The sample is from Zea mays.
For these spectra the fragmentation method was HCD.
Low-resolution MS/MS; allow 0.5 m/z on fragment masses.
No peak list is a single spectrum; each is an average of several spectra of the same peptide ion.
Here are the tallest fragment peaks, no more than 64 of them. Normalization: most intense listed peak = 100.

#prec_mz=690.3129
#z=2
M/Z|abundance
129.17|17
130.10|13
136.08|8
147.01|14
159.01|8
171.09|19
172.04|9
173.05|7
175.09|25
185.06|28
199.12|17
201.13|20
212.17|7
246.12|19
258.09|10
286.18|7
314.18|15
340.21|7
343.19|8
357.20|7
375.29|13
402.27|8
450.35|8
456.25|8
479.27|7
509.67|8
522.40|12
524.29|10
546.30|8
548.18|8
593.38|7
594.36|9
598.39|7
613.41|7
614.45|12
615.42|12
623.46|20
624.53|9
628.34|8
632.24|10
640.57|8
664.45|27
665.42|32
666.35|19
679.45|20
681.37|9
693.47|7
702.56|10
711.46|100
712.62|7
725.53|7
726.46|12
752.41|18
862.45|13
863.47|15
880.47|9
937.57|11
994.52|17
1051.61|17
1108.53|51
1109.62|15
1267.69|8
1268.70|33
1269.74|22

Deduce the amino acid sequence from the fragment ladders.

The neutral mass calculated from the precursor m/z 690.3129 and charge 2+ is 1378.611 Da.

y ladder (C-terminus first), start = water + proton (19.018):
y1 175.09: +156.07 = R
y2 246.12: +71.03 = A
y3 375.29: +129.17 = E
y4 522.40: +147.11 = F
y5 623.46: +101.06 = T
y6 752.41: +128.95 = E
y7 880.47: +128.06 = K/Q
y8 937.57: +57.10 = G
y9 994.52: +56.95 = G
y10 1051.61: +57.09 = G
y11 1108.53: +56.92 = G
Gap between the last y ion and the whole peptide (MH+): 271.09 = a gap consistent with D + R

From these steps alone: <271.09>GGGG(K/Q)ETFEAR.

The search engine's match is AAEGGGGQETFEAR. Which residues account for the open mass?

- AAE: calculated 271.117, observed 271.09
The whole peptide comes to 1378.611 Da, against 1378.611 measured.

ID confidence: very high, 99%
Peaks accounted for:
  175.09 y1
  246.12 y2
  357.20 y3-H2O
  375.29 y3
  522.40 y4
  623.46 y5
  624.53 y5 iso1
  628.34 b8
  681.37 parent-H2O^2
  752.41 y6
  862.45 y7-H2O
  863.47 y7-NH3
  880.47 y7
  937.57 y8
  994.52 y9
  1051.61 y10
  1108.53 y11
  1109.62 y11 iso1